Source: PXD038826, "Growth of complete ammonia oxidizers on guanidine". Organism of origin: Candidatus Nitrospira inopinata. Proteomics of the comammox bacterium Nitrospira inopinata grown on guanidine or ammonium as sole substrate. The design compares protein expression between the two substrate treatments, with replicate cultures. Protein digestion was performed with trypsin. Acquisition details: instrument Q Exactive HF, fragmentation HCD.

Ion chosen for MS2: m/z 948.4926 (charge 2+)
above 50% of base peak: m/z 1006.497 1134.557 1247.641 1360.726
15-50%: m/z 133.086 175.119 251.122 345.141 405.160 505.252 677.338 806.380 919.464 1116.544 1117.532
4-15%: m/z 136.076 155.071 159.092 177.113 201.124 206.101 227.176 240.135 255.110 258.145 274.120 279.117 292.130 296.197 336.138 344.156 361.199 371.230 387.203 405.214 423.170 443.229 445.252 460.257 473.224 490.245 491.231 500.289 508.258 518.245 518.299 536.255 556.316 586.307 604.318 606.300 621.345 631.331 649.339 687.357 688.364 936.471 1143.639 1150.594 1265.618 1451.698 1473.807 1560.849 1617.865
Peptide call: MFGSLLIQSLEATGSWR - near certain, 99%
Formula: C85H134N22O25S | Calculated monoisotopic mass: 1894.9611 Da | Mass error: +5.0 ppm | Bond coverage: 14 of 16 | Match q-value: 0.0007 | Source protein: Putative ABC-type transport system, auxiliary component (NITINOP_0651, A0A0S4KR38) | Neutral mass: 1894.971 Da | Order not fixed by the main ion series: M1-F2, G14-S15
Peaks accounted for: 159.092: immonium W, 175.119: y1, 201.124: internal SL, 227.176: internal LL, 240.135: internal GSL-H2O, 251.122: a2, 258.145: internal GSL, 274.120: internal SW, 279.117: b2, 292.130: internal FGS, 336.138: b3, 361.199: y2, 371.230: internal GSLL, 405.160: b4-H2O, 405.214: internal FGSL, 423.170: b4, 505.252: y4, 508.258: a5, 518.245: b5-H2O, 536.255: b5, 606.300: y5, 621.345: a6, 631.331: b6-H2O, 649.339: b6, 677.338: y6, 806.380: y7, 919.464: y8, 1006.497: y9, 1116.544: y10-H2O, 1117.532: y10-NH3, 1134.557: y10, 1247.641: y11, 1360.726: y12, 1473.807: y13, 1560.849: y14, 1617.865: y15